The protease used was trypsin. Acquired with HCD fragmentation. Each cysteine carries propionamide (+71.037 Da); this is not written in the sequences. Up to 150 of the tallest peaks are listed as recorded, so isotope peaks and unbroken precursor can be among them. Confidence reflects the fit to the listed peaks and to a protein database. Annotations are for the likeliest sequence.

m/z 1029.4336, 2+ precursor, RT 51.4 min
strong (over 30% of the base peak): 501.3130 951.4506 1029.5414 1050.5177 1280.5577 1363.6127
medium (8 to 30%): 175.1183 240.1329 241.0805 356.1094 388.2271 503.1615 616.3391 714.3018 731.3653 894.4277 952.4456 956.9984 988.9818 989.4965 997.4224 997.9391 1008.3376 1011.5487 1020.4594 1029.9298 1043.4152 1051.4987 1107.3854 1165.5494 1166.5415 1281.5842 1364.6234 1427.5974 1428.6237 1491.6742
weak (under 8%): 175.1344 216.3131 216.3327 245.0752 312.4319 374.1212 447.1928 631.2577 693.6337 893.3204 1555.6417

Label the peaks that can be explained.
175.12 y1; 245.08 b2; 356.11 b3-H2O; 374.12 b3; 388.23 y4; 501.31 y5; 503.16 b4; 616.34 y6; 631.26 b5; 714.30 y13++; 731.37 y7; 893.32 b7; 894.43 y8; 951.45 y9; 952.45 y9 isotope; 1008.34 b8; 1043.42 b9-CH4SO; 1050.52 y10; 1165.55 y11; 1280.56 y12; 1363.61 y13-CH4SO; 1364.62 y13-CH4SO isotope; 1427.60 y13

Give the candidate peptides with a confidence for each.
EDEEKM[Oxidation]DDVGYDDIGGVR
Estimated probability: 99%

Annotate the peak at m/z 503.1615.
The ion observed at m/z 503.1615 is b4. It represents the first 4 residues (EDEE), charge 1+.

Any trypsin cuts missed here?
The peptide has 1, after K5.

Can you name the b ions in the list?
b2, b3, b4, b5, b7 and b8.

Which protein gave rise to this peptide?
Vesicle-fusing ATPase (PANT1444_LOCUS8170, A0A7S0HIX5, Phaeocystis antarctica), residues 186 to 203 (shared; other genes: 1).